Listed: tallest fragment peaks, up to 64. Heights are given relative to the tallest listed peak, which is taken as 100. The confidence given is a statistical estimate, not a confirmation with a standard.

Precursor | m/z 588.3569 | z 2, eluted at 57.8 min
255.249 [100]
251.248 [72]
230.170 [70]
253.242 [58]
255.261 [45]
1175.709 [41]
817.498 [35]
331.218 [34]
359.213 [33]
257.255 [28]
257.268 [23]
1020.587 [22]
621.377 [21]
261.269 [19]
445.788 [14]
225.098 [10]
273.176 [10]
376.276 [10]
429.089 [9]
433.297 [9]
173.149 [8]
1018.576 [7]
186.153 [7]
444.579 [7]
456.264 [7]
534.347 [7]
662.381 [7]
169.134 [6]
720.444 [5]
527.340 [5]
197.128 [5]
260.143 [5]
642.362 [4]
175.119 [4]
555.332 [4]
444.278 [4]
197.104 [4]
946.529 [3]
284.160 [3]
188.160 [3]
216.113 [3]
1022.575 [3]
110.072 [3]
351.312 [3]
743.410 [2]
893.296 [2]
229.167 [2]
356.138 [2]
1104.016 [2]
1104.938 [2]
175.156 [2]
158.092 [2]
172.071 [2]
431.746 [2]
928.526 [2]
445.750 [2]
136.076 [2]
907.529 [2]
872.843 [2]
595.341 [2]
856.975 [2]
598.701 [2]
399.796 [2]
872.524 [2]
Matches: {"(tmt)-EPVSTGK(tmt)": 0.99}
Calculated mass: 1174.6963 Da | Share of listed intensity explained: 35% | Protein match: PAT complex subunit CCDC47 (A0A3Q2CV64) | Residues: 196-202 | Organism: Cyprinodon variegatus | Stretches of unproven order: none
Annotated peaks:
- 230.170: intact tag
- 284.160: internal PVS
- 331.218: a1
- 359.213: b1
- 376.276: y1
- 433.297: y2
- 456.264: b2
- 527.340: a3
- 534.347: y3
- 555.332: b3
- 621.377: y4
- 642.362: b4
- 720.444: y5
- 743.410: b5
- 817.498: y6
- 1175.709: parent

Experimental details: organism=Cyprinodon variegatus. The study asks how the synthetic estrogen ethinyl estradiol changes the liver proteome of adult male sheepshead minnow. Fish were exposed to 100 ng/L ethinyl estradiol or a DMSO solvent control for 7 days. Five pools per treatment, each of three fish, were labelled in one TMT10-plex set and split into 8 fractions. Sample details: run type: fraction series; material: liver; sex: male; TMT mix: 5 ethinyl estradiol 100 ng/L pools and 5 solvent control (DMSO) pools; time: 7 days exposure. The protease here was trypsin. Instrument for these spectra: LTQ Orbitrap Elite.